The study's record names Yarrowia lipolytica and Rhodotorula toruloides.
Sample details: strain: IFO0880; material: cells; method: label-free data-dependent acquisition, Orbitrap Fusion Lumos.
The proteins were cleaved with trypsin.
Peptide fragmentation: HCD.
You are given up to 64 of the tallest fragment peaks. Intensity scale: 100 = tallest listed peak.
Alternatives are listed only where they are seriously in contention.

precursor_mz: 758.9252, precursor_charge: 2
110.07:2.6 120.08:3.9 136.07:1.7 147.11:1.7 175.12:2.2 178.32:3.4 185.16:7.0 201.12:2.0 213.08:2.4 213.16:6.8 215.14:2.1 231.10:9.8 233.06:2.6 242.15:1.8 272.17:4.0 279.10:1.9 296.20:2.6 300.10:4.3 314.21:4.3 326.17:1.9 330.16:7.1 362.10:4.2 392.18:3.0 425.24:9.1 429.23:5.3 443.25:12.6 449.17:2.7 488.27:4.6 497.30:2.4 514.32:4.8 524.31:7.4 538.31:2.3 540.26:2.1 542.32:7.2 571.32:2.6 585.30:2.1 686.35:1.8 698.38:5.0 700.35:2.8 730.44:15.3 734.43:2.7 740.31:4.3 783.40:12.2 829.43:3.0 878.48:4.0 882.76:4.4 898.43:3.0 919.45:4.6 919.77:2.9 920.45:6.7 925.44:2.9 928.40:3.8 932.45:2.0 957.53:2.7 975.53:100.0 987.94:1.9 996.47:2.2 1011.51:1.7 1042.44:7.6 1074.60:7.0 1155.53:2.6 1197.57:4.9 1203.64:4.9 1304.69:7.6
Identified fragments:
m/z 147.11: y(1) +K
m/z 538.31: y(4) +FIM
m/z 734.43: y(6) +PV
m/z 878.48: y(8) +GS
m/z 975.53: y(9) +P
m/z 488.27: y(9)^2
m/z 1074.60: y(10) +V
m/z 1203.64: y(11) +E
m/z 1304.69: y(12) +T
m/z 213.16: b(2) +VL
m/z 314.21: b(3) +T
m/z 443.25: b(4) +E
m/z 542.32: b(5) +V
m/z 957.53: y(9)-18
m/z 296.20: b(3)-18
m/z 425.24: b(4)-18
m/z 524.31: b(5)-18
m/z 185.16: a(2)
m/z 514.32: a(5)
m/z 213.08: TE-18 internal
m/z 215.14: LT internal
m/z 231.10: TE internal
m/z 326.17: EVP internal
m/z 330.16: TEV internal
m/z 585.30: PGSPVF internal
m/z 120.08: Imm-F
First choice: VLTEVPGSPVFIMK 99%
Elemental formula: C71H117N15O19S | Calculated mass: 1515.8371 Da | Intensity explained: 61% | Bonds covered: 8 of 13 | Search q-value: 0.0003 | Precursor neutral mass: 1515.836 Da | Peptide ends: one end was not made by the enzyme | Stretches of unproven order: V1-L2, G7-S8, P9-V10, F11-M13